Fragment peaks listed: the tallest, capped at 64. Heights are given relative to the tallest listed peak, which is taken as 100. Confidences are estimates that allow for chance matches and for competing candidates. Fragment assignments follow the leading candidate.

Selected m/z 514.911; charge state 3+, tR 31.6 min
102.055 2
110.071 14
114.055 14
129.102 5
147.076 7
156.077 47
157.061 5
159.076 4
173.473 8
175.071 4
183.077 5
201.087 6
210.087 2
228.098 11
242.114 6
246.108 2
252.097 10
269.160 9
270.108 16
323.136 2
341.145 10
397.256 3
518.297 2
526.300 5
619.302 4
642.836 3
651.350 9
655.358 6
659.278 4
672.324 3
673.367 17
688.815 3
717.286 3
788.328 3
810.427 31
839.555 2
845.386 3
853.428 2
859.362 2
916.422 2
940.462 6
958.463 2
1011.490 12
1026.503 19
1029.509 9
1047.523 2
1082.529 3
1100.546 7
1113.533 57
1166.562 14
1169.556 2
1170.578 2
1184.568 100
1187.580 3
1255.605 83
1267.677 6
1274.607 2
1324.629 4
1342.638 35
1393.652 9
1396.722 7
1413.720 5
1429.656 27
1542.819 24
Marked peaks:
156.077  y1
269.160  y2
397.256  y3
526.300  y4
673.367  y5
810.427  y6
1026.503  y8
1113.533  y9
1184.568  y10
1255.605  y11
1342.638  y12
114.055  b1
201.087  b2
655.358  y5-H2O
1166.562  y10-H2O
619.302  y11-H2O^2+
1324.629  y12-H2O
183.077  b2-H2O
270.108  b3-H2O
341.145  b4-H2O
147.076  int SS-CO
157.061  int SS-H2O
159.076  int SA
175.071  int SS
228.098  int SSA-H2O
246.108  int SSA
518.297  int FEKL
102.055  imm E
110.071  imm H
Candidates:
* [+42.0106]-ASSAASSEHFEKLH	0.99
Mods: acetylation on the N-terminus; Chemical formula: C66H99N19O24; Intensity explained: 73%; Backbone bonds with an ion: 12 of 13; Protein's organism: Homo sapiens

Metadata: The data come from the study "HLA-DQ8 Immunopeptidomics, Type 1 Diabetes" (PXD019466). Source organism: Homo sapiens. Experimental condition: material: B lymphoblastoid cells (EBV-transformed), HLA-DQ8 immunopurified peptides; extract: anti-HLA-DQ immunoaffinity, acid elution. No protease step here; the peptides were measured undigested. The peptides were measured on Orbitrap Fusion.